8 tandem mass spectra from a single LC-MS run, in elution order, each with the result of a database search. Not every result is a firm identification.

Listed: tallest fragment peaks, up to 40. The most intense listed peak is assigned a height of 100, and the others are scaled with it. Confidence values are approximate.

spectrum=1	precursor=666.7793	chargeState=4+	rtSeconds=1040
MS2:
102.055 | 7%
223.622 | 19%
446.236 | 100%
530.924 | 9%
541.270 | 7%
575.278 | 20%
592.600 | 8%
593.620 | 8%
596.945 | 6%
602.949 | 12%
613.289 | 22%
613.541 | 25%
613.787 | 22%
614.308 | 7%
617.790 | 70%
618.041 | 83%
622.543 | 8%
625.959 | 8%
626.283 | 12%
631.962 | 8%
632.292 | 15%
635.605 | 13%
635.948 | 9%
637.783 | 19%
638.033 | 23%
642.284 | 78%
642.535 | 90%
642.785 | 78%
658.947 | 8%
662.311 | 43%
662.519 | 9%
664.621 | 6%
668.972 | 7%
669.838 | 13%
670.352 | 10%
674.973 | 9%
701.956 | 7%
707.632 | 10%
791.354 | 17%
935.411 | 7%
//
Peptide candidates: {"TGRPEERAPESKS(+79.97)GS(+79.97)GSESEPSSR": "30%", "TGRPEERAPESKSGS(+79.97)GS(+79.97)ESEPSSR": "15%", "TGRPEERAPES(+79.97)KS(+79.97)GSGSESEPSSR": "10%", "TGRPEERAPES(+79.97)KSGS(+79.97)GSESEPSSR": "10%", "something else": "35%"}
Measured neutral mass: 2663.088 Da
Fragment annotation (best match):
mz,ion
102.055,Imm-E
223.622,y4^2
446.236,y4
541.270,b5
575.278,y5
642.284,p-H3PO4^4
642.535,p-H3PO4^4+i
642.785,p-H3PO4^4+2i
662.311,y6
662.519,p-NH3^4
669.838,b12^2
791.354,y7
935.411,y9

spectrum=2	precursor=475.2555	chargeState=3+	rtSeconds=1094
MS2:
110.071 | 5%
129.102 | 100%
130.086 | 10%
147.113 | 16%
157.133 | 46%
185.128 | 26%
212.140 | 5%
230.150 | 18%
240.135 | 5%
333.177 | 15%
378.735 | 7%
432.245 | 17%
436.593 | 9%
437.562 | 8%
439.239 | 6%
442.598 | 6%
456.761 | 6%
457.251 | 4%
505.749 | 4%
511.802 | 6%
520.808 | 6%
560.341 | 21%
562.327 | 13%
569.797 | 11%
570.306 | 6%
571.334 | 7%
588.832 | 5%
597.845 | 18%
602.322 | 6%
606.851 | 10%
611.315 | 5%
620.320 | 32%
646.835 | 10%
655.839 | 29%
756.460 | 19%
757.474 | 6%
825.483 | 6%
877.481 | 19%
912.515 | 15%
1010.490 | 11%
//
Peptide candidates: {"LATKSS(+79.97)PVKVGEK": "95%", "LATKS(+79.97)SPVKVGEK": "5%"}
Modified residues: phosphorylation on S6 | Bond coverage: 9 of 12 | Protein match: DNA ligase 3 (LIG3, P49916) | Residues: 908-920 | Measured neutral mass: 1422.745 Da
Fragment annotation (best match):
mz,ion
129.102,y1-H2O
130.086,y1-NH3
147.113,y1
157.133,a2
185.128,b2
212.140,internal TK-H2O
230.150,internal TK
333.177,y3
378.735,y7^2
432.245,y4
437.562,y12^3
442.598,p-H3PO4^3
456.761,y9-H3PO4^2
505.749,y9^2
520.808,y10-H3PO4^2
560.341,y5
569.797,y10^2
571.334,y11-H3PO4^2
606.851,y12-H3PO4^2
611.315,y11-H2O^2
620.320,y11^2
646.835,y12-H2O^2
655.839,y12^2
756.460,y7
825.483,y8-H3PO4
912.515,y9-H3PO4
1010.490,y9

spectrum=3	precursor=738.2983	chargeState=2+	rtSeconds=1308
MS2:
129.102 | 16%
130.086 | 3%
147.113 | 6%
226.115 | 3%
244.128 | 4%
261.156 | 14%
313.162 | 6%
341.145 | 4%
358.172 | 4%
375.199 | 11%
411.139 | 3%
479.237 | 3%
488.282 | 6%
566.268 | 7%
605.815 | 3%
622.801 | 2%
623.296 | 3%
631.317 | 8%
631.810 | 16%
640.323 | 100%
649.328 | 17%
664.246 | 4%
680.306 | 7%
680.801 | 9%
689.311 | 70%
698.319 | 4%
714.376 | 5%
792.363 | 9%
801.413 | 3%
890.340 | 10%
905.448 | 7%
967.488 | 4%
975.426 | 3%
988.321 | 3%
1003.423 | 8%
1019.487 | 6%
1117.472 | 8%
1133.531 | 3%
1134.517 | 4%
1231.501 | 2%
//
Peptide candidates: {"SRS(+79.97)PS(+79.97)SPELNNK": "40%", "S(+79.97)RSPS(+79.97)SPELNNK": "30%", "SRS(+79.97)PSS(+79.97)PELNNK": "15%", "S(+79.97)RSPSS(+79.97)PELNNK": "10%"}
Protein match: Serine/arginine repetitive matrix protein 2 (SRRM2, Q9UQ35) | Residues: 1497-1508 | Measured neutral mass: 1474.582 Da
Fragment annotation (best match):
mz,ion
129.102,y1-H2O
130.086,y1-NH3
147.113,y1
244.128,y2-NH3
261.156,y2
313.162,b3-H3PO4
358.172,y3-NH3
375.199,y3
411.139,b3
488.282,y4
664.246,b6-H3PO4
689.311,p-H3PO4^2
714.376,y6
801.413,y7
890.340,b8-H3PO4
967.488,y9-H3PO4
988.321,b8
1003.423,b9-H3PO4
1117.472,b10-H3PO4
1231.501,b11-H3PO4

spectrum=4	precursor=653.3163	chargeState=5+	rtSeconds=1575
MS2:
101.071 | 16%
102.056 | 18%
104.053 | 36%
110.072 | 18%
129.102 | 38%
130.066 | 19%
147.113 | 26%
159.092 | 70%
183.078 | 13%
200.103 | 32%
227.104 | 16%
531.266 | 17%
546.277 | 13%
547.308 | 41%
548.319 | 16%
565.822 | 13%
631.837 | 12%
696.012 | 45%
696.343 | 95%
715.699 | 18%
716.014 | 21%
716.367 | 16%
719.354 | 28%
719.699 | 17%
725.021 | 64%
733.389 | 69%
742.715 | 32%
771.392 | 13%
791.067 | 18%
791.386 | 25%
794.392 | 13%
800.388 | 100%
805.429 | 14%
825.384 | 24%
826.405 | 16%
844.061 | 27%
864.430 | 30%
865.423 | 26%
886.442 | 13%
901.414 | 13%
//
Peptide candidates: {"SHIRTDDVHAKDNTRPGANSPEMWSEAIK": "90%"}
Modified residues: none | Bond coverage: 8 of 28 | Protein match: ATP-dependent RNA helicase DDX1 (DDX1, Q92499) | Residues: 462-490 | Measured neutral mass: 3261.545 Da
Fragment annotation:
mz,ion
102.056,Imm-E
104.053,Imm-M
110.072,Imm-H
129.102,y1-H2O
147.113,y1
159.092,Imm-W
227.104,internal PE
531.266,b9^2
547.308,y5
696.012,b19^3
696.343,b19^3+i
716.367,y6-NH3
725.021,b20^3
733.389,y6
800.388,b22^3
825.384,b7
844.061,b23^3
864.430,y7
865.423,b15-NH3^2

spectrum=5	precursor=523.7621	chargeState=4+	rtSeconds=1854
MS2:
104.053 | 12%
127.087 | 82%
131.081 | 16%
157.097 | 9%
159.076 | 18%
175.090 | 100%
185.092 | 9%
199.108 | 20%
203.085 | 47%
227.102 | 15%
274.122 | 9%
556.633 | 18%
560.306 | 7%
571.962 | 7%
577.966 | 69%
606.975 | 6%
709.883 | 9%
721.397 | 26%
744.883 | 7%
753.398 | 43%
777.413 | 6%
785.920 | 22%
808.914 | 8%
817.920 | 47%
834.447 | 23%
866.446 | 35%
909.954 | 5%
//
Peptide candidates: {"AMASPESGLEVRDRM(+15.99)WLK": "90%"}
Modified residues: oxidation on M15 | Bond coverage: 7 of 17 | Protein match: Segment polarity protein dishevelled homolog DVL-3 (DVL3, Q92997) | Residues: 418-435 | Measured neutral mass: 2091.019 Da
Fragment annotation:
mz,ion
104.053,Imm-M
131.081,internal AS-CO
157.097,internal SP-CO
159.076,internal AS
175.090,a2
185.092,internal SP
199.108,internal PE-CO
203.085,b2
227.102,internal PE
274.122,b3
560.306,y8^2
577.966,y14^3
606.975,y15^3
709.883,y11^2
721.397,y12-CH4SO^2
744.883,y12-NH3^2
753.398,y12^2
785.920,y13-CH4SO^2
808.914,y13-H2O^2
817.920,y13^2
834.447,y14-CH4SO^2
866.446,y14^2
909.954,y15^2

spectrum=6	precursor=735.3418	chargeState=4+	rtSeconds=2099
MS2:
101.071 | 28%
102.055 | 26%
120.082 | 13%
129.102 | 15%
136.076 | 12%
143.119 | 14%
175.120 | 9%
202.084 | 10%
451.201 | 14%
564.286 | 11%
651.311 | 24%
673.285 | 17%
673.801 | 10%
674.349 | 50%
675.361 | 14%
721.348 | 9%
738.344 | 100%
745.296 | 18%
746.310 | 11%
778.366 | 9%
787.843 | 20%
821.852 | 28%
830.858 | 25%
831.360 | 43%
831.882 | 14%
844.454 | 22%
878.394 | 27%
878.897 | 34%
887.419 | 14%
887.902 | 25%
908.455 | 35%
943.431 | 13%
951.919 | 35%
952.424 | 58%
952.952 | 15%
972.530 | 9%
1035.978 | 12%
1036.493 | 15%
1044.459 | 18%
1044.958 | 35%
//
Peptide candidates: {"NSFSGHDPQHHTIDSLEQGISSLM(+15.99)ER": "90%"}
Modified residues: oxidation on M24 | Bond coverage: 12 of 25 | Protein match: Dixin (DIXDC1, Q155Q3) | Residues: 525-550 | Measured neutral mass: 2937.338 Da
Fragment annotation:
mz,ion
101.071,Imm-Q
102.055,Imm-E
120.082,Imm-F
175.120,y1
202.084,b2
451.201,y3
564.286,y4
651.311,y5
673.285,b12^2
674.349,y6-CH4SO
738.344,y6
745.296,b7
821.852,b15-H2O^2
830.858,b15^2
831.360,b15^2+i
844.454,y8-CH4SO
878.394,b16-H2O^2
878.897,b16-NH3^2
908.455,y8
951.919,b17^2
952.424,b17^2+i
1036.493,y9
1044.459,b19^2
1044.958,b19^2+i

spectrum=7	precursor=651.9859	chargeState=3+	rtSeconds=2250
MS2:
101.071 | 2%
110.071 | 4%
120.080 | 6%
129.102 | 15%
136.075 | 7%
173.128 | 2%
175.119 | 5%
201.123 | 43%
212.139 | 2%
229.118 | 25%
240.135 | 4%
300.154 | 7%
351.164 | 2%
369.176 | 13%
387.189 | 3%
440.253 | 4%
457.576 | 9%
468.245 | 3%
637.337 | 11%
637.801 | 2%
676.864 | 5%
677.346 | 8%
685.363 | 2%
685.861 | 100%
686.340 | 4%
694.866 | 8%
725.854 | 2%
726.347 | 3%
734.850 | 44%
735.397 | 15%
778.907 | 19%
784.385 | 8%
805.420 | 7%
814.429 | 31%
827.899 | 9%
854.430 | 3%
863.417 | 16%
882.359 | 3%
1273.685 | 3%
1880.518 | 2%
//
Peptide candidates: {"DLASVPPELTASRQS(+79.97)FR": "40%", "DLASVPPELTAS(+79.97)RQSFR": "30%", "DLASVPPELT(+79.97)ASRQSFR": "15%"}
Protein match: Segment polarity protein dishevelled homolog DVL-3 (DVL3, Q92997) | Residues: 686-702 | Measured neutral mass: 1952.936 Da
Fragment annotation (best match):
mz,ion
101.071,Imm-Q
120.080,Imm-F
175.119,y1
201.123,a2
229.118,b2
300.154,b3
369.176,b4-H2O
387.189,b4
468.245,b5-H2O
637.337,y11-H3PO4^2
637.801,y10^2
685.861,y12-H3PO4^2
725.854,y12-H2O^2
726.347,y12-NH3^2
734.850,y12^2
735.397,y13-H3PO4^2
778.907,y14-H3PO4^2
784.385,y13^2
814.429,y15-H3PO4^2
827.899,y14^2
863.417,y15^2

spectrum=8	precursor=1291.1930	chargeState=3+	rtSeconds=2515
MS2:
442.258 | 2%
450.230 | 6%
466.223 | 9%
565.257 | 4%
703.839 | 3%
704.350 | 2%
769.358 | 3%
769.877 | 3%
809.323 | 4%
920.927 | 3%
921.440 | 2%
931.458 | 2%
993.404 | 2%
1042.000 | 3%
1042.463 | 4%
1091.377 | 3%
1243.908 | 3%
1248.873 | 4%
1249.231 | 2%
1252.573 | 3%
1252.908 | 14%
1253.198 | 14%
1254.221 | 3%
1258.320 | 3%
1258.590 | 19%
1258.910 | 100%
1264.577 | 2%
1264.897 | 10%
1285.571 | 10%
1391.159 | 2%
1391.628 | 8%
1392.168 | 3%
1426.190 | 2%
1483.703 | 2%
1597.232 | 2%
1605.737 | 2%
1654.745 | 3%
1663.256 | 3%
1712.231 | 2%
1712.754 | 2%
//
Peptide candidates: {"RREPGGYDSSSTLMSSELETTSFFDS(+79.97)DEDDSTSR": "20%", "RREPGGYDSSSTLMSSELETTS(+79.97)FFDSDEDDSTSR": "10%", "RREPGGYDSSSTLMSSELETT(+79.97)SFFDSDEDDSTSR": "10%", "RREPGGYDSSSTLMSSELET(+79.97)TSFFDSDEDDSTSR": "10%", "something else": "50%"}
Measured neutral mass: 3870.557 Da
Fragment annotation (best match):
mz,ion
442.258,b3
450.230,y4
466.223,b8^2
565.257,y5
703.839,b13^2
769.358,b14^2
809.323,y7

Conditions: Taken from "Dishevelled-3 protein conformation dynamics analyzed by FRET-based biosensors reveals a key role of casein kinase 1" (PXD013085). The material is from Homo sapiens. FLAG-DVL3 immunoprecipitation from HEK293, SDS-PAGE band excision, trypsin then chymotrypsin digestion; 1/10 analysed directly, rest TiO2 phosphopeptide-enriched; nanoLC C18 65 min gradient, Orbitrap Elite or Fusion Lumos, DDA HCD. The sample: strain: HEK293; material: immunoprecipitated FLAG-DVL3 gel band from cells; genotype: FLAG-DVL3 overexpression; extract: TiO2 phosphopeptide enrichment; method: nanoLC-MS/MS DDA HCD, 65 min gradient. Proteolysis was carried out with trypsin. The data were collected using HCD fragmentation.